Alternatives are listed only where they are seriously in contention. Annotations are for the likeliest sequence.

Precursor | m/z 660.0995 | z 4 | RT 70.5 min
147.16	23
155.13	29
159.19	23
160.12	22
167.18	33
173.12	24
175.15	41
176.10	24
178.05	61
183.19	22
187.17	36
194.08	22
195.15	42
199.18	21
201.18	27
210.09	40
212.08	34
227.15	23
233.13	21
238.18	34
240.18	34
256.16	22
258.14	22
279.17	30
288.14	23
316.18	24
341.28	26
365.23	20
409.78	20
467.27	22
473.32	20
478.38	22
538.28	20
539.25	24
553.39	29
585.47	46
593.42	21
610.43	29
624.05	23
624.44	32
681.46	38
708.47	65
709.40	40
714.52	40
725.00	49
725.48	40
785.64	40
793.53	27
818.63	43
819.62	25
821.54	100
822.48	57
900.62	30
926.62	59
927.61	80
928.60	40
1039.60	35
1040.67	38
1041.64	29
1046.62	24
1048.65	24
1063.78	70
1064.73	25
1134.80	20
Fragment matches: y1 at 175.15, y2 at 288.14, y4 at 553.39, y5 at 624.44, y6 at 818.63, y6++ at 409.78, y8 at 1046.62, y10++ at 624.05, y11++ at 681.46, y12++ at 725.00, b4 at 365.23, b4++ at 183.19, b5 at 478.38, b6 at 593.42, b7 at 708.47, b8 at 821.54, b11++ at 539.25, a8 at 793.53, a11 at 1048.65, y6 13C at 819.62, b8 13C at 822.48
Plausible peptides:
  AVGHLDDLPGTLSDLSDLH(cam)AHKLR, 0.50
  AVGHLDDLPGTLSDLSDLHAH(cam)KLR, 0.15
  AVGHLDDLPGTLSDLSDLHAHK(cam)LR, 0.10
Too few site-determining ions to place the modification firmly.

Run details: Enzyme used for proteolysis: trypsin. Fragmentation was carried out by HCD. The fragment scans are low resolution (about ±0.5 m/z).